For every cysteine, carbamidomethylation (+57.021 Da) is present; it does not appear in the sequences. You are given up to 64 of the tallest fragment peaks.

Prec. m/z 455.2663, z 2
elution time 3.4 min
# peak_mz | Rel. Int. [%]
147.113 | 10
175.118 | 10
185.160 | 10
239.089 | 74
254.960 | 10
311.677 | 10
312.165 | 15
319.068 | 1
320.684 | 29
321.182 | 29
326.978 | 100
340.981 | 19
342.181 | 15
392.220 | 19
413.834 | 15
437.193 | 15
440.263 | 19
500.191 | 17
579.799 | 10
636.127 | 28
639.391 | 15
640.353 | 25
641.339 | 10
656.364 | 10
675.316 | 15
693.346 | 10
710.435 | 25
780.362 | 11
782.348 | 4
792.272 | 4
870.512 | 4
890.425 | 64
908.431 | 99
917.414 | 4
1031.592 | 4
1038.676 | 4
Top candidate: AQAAKPAPR, probability 90%
Elemental formula: C39H68N14O11
Calculated monoisotopic mass: 908.5192 Da
Error: -1.3 ppm
Explained intensity: 11%
Bond coverage: 5 of 8
Residues the ladder does not order: A1-Q2, P6-P8
Peak labels:
ion	m/z
y1	175.12
y4	440.26
y6	639.39
y7	710.44
b4	342.18

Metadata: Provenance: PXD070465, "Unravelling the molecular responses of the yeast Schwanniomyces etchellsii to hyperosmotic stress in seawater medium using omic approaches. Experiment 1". Experimental condition: organism: Schwanniomyces etchellsii; strain: CECT 11406; material: yeast cells. Proteins were proteolysed with trypsin. The spectra were recorded on TripleTOF 6600+.